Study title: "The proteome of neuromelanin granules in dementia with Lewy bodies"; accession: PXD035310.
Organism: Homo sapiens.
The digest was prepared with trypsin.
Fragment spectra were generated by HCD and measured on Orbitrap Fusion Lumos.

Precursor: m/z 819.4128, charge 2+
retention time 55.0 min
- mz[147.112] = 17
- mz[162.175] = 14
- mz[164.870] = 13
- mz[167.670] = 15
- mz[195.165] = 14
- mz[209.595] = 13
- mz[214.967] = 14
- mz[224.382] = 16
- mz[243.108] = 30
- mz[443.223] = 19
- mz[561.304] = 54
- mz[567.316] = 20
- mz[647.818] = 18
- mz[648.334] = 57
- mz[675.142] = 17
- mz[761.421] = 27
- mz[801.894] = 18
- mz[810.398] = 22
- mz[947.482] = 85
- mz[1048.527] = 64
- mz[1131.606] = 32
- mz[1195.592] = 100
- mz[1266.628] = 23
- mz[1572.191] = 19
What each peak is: y1 = 147.112 | y5 = 561.304 | y6 = 648.334 | y7 = 761.421 | y9 = 947.482 | y10 = 1048.527 | y11 = 1195.592 | y12 = 1266.628 | b5 = 443.223 | precursor-H2O(2+) = 810.398 | int(NGA) = 243.108
Proposed peptide: VTNGAFTGEISPGM[+15.9949]IK
ID confidence: near certain, 98%
Calculated mass: 1636.8131 Da; Mass error: -1.2 ppm; Intensity explained: 69%; Bond coverage: 8 of 15; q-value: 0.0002; Source protein: Triosephosphate isomerase (TPI1, P60174); Organism: Homo sapiens; Precursor neutral mass: 1636.811 Da; Order not fixed by the main ion series: V1-G4, G8-E9, P12-I15